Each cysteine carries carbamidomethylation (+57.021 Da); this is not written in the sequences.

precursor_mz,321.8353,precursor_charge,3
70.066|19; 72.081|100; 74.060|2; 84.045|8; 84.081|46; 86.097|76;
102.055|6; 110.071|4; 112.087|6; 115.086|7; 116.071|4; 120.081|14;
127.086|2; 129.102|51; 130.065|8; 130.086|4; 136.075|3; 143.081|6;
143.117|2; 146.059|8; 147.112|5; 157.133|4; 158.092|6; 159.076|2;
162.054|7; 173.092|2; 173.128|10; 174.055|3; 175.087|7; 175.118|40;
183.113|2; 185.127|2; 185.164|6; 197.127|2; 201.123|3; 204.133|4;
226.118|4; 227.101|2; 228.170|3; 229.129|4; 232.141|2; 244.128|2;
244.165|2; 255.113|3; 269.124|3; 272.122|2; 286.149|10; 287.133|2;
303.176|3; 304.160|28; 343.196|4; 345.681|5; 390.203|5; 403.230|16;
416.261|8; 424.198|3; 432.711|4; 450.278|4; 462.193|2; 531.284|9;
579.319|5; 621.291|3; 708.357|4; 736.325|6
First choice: VKDW(diox)VER - 90%
Mods: dioxidation on W4; Chemical formula: C42H66N12O14; Calculated mass: 962.4821 Da; Precursor mass error: +2.0 ppm; Bonds covered: 6 of 6; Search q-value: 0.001; Source protein: Acetyl-CoA carboxylase 1 (Acaca, Q5SWU9); Organism: Mus musculus
Peak annotations: immonium V (72.081), immonium K-NH3 (84.081), y1 (175.118), y2 (304.160), y3 (403.230), y2-H2O (286.149), immonium E-H2O (84.045), y5 (736.325), y1-NH3 (158.092), immonium E (102.055), immonium R-NH3 (112.087), b3 (343.196), y6^2 (432.711), y6-NH3^2 (424.198), b2 (228.170), y4 (621.291), y2-NH3 (287.133)

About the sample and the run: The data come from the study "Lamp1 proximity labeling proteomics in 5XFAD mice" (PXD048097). Organism of origin: Mus musculus. Experimental condition: treatment: proximity labeling with Lamp1 bait. Proteins were subjected to digestion with trypsin. Which instrument and fragmentation? Q Exactive and HCD.